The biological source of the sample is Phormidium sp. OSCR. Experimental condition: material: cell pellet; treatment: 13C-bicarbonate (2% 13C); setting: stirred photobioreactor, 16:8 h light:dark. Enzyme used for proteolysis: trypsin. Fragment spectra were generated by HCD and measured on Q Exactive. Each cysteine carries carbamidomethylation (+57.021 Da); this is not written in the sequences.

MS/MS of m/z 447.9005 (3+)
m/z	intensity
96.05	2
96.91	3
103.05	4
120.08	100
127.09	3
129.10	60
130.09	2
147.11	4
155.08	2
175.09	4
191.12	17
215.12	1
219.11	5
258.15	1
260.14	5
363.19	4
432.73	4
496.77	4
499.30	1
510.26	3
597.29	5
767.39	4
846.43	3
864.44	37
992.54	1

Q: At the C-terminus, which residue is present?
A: K, lysine.

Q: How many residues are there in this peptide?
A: Residues: 12.

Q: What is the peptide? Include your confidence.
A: FAMKPGLSFSEK
Probability correct: 99%

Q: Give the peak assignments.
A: 120.08: imm(F), 127.09: internal PG-28, 129.10: y1-18, 130.09: y1-17, 147.11: y1, 155.08: internal PG, 191.12: a2, 219.11: b2, 258.15: y2-18, 260.14: internal MK, 363.19: y3, 432.73: y8^2, 496.77: y9^2, 510.26: y4, 597.29: y5, 767.39: y7, 846.43: y8-18, 864.44: y8, 992.54: y9

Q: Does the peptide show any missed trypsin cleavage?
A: No missed sites.

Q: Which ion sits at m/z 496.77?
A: The ion observed at m/z 496.77 is y9^2. It represents the last 9 residues (KPGLSFSEK), charge 2+.

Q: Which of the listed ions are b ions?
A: b2.

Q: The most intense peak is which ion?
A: Assignment for m/z 120.08: imm(F), i.e. the immonium ion of phenylalanine.